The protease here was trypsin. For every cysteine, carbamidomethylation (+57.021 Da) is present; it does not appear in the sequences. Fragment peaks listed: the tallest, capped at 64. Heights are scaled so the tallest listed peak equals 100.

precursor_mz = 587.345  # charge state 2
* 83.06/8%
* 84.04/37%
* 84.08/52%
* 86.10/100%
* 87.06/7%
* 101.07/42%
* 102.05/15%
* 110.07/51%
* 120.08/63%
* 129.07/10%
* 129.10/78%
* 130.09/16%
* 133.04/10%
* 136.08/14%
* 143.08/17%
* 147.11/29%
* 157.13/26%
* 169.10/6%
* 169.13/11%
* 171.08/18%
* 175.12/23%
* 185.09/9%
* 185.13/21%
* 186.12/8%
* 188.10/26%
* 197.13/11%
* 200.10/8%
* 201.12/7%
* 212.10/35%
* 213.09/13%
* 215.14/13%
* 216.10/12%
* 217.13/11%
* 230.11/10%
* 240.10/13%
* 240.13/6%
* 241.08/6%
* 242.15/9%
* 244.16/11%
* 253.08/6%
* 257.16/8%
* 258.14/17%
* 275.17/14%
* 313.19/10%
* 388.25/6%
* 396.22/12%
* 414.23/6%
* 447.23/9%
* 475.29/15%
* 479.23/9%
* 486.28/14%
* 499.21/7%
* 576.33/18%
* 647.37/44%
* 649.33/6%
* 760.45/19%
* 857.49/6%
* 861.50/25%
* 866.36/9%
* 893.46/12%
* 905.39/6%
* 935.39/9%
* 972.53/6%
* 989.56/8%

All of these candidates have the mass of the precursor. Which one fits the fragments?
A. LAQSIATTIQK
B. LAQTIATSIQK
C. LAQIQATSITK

Candidate B, LAQTIATSIQK.

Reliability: firm, 99%
Fragment annotation:
mz,ion
84.04,imm. Q-NH3
84.08,imm. K-NH3
86.10,imm. L/I
101.07,imm. Q
129.10,y1-H2O
130.09,y1-NH3
147.11,y1
157.13,a2
185.13,b2
257.16,y2-H2O
258.14,y2-NH3
275.17,y2
313.19,b3
388.25,y3
396.22,b4-H2O
414.23,b4
475.29,y4
486.28,y9-H2O++
576.33,y5
647.37,y6
760.45,y7
861.50,y8
972.53,y9-NH3
989.56,y9